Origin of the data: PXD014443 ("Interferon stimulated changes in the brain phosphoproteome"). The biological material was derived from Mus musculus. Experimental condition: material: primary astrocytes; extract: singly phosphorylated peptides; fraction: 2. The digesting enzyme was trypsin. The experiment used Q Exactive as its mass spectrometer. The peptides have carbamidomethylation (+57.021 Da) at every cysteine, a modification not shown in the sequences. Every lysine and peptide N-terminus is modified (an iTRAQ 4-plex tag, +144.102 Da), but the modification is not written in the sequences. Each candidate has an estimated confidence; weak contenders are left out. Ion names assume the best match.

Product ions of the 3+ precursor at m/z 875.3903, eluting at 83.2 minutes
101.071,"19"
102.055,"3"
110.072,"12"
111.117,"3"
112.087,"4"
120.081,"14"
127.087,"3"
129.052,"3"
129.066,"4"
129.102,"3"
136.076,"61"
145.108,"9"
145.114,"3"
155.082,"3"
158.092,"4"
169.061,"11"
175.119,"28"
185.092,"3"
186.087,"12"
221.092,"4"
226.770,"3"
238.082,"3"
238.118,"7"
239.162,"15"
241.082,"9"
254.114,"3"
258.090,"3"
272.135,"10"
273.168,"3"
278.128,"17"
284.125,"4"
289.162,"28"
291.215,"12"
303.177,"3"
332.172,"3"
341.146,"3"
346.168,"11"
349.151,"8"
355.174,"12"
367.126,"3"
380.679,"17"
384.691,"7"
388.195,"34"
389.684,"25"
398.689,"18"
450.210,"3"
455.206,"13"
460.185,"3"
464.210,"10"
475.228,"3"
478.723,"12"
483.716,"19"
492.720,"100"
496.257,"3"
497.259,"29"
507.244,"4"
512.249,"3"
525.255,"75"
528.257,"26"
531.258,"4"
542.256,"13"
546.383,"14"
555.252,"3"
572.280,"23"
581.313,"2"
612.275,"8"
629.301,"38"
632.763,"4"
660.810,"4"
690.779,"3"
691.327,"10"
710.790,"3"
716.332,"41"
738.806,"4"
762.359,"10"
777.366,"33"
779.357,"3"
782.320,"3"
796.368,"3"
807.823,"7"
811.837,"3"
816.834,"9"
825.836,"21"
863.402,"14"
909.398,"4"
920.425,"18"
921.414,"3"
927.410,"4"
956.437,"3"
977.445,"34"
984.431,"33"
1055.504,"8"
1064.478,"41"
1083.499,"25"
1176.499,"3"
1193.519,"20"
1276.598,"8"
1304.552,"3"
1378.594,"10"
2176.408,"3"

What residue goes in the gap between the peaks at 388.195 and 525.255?
The distance between the peaks is 137.060, which fits the residue mass of histidine (H), 137.059.

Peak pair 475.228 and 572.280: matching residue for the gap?
A residue mass of 97.053, that of proline (P), matches the observed gap of 97.052.

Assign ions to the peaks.
  492.720 b8 2+
  525.255 b3
  136.076 imm(Y)
  1064.478 y11
  716.332 y7
  629.301 y6
  388.195 b2
  977.445 y10
  984.431 b8
  497.259 a3
  289.162 y2
  175.119 y1
  389.684 b6-H2O 2+
  1083.499 b9
  572.280 y5
  1193.519 y12
  101.071 imm(Q)
  483.716 b8-H2O 2+
  398.689 b6 2+
  920.425 y9
  278.128 y5-NH3 2+
  863.402 y8
  120.081 imm(F)
  542.256 b9 2+
  455.206 b7-H2O 2+
  110.072 imm(H)
  355.174 b5 2+
  186.087 int. GQ
  346.168 b5-H2O 2+
  1378.594 y14
  464.210 b7 2+
  272.135 y2-NH3
  691.327 b5-H2O
  145.108 intact tag
  612.275 y6-NH3
  1055.504 a9
  349.151 int. YGQ
  238.118 y4 2+
  927.410 b7
  112.087 imm(R-NH3)
  158.092 y1-NH3
  221.092 int. YG
  909.398 b7-H2O
  284.125 int. PGE
  507.244 b3-H2O
  475.228 y4
  1176.499 y23 2+
  102.055 imm(E)
  460.185 int. PSSMG
  185.092 int. PS
  127.087 int. GP-CO
  273.168 b1
  1304.552 y13-NH3
  155.082 int. GP
  555.252 y5-NH3
  956.437 a8
  341.146 int. GPGE
  796.368 b6

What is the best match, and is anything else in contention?
QDHPSSMGVYGQESGGFSGPGENR 99%

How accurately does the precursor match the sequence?
The theoretical value, m/z 875.3899, yields a relative error of +0.4 ppm.

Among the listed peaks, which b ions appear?
b1, b2, b3, b5, b6, b7, b8 and b9.